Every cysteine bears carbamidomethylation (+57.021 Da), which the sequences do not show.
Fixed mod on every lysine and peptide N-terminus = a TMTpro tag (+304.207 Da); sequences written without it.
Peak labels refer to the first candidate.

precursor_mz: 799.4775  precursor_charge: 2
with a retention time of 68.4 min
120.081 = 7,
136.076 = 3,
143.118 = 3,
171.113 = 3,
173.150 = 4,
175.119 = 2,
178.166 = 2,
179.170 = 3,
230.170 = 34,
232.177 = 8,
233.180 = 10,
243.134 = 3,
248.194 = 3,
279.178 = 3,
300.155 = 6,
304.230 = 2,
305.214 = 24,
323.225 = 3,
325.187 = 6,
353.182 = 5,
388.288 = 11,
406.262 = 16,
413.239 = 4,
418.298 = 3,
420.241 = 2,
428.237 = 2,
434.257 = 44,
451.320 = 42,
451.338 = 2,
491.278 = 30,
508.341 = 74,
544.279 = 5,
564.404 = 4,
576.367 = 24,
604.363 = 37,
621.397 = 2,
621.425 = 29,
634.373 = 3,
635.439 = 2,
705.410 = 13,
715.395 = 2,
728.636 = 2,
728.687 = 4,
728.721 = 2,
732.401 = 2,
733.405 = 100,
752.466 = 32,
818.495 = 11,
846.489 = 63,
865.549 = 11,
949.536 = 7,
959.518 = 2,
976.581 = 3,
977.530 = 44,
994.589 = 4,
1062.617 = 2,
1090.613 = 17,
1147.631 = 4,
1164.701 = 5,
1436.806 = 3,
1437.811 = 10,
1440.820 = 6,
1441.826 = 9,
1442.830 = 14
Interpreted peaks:
GL-CO internal: 143.118
GL internal: 171.113
LE internal: 243.134
GLE internal: 300.155
tag ion: 305.214
a1: 406.262
GLEI internal: 413.239
b1: 434.257
y1: 451.320
b2: 491.278
y2: 508.341
a3: 576.367
b3: 604.363
y3: 621.425
a4: 705.410
b4-H2O: 715.395
b4: 733.405
y4: 752.466
a5: 818.495
b5: 846.489
y5: 865.549
a6: 949.536
b6-H2O: 959.518
y6-H2O: 976.581
b6: 977.530
y6: 994.589
a7: 1062.617
b7: 1090.613
b8: 1147.631
y8: 1164.701
Interpretation: EGLEIMIGK (99%)
Formula: C59[13C]14H126N12[15N]4O20S
Monoisotopic mass: 1596.9406 Da
Precursor mass error: -0.1 ppm
Share of listed intensity explained: 78%
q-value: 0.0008
Species: Rattus norvegicus
Neutral mass: 1596.940 Da
Order not fixed by the main ion series: none

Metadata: In terms of species, the sample is from Rattus norvegicus. Experimental condition: material: whole brain. Proteolysis: trypsin. Instrument = Orbitrap Fusion; fragmentation = HCD.